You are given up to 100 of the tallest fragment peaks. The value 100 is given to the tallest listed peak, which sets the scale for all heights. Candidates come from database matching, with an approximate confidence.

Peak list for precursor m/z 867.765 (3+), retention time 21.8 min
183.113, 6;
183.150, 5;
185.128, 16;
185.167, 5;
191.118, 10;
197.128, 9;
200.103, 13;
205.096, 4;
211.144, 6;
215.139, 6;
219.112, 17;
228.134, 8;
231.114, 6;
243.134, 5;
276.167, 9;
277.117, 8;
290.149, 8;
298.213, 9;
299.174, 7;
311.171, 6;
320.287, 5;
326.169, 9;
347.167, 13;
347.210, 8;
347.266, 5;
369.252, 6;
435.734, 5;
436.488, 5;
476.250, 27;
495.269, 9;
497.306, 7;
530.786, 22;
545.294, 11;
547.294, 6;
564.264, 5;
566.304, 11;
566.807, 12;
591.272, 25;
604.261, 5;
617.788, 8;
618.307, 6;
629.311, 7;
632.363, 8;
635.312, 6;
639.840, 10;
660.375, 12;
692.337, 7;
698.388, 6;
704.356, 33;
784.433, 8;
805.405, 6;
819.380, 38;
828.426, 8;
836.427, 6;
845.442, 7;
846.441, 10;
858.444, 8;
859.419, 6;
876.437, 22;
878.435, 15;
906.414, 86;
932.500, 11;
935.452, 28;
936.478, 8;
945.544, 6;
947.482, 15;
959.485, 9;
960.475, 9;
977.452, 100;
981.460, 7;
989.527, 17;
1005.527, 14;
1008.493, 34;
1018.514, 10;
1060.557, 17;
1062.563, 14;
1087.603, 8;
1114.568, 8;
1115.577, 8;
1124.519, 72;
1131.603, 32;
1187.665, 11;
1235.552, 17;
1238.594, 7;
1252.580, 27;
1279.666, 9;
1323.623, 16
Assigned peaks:
y2 +TR	276.167
y4 +EA	476.250
y5 +D	591.272
y6 +L	704.356
y7 +D	819.380
y8 +S	906.414
y9 +A	977.452
y10 +F	1124.519
y11 +Q	1252.580
y12 +A	1323.623
b2 +LA	185.128
b3 +L	298.213
b4 +A	369.252
b5 +Q	497.306
b6 +Y	660.375
b8 +SE	876.437
b9 +L	989.527
b10 +A	1060.557
b11 +A	1131.603
y11-NH3	1235.552
y11-H2O 2+	617.788
b8-H2O	858.444
b8-NH3	859.419
b11-NH3	1114.568
int AF-CO	191.118
int AQ	200.103
int EL-CO	215.139
int AF	219.112
int EL	243.134
int AAF	290.149
b11-NH3 M+1	1115.577
Candidate: LALAQYSELAAFAQFASDLDEATR
Confidence: 99%
Calculated monoisotopic mass: 2600.2758 Da | Intensity explained: 57% | Observed mass: 2600.273 Da | Residues whose order the peaks leave open: L1-A2, S7-E8, E21-A22, T23-R24

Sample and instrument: The sample: organism: unclassified Chromatiaceae bacterium; strain: isolate SS13; material: cells. For digestion, trypsin was used. The spectra were recorded on Q Exactive HF.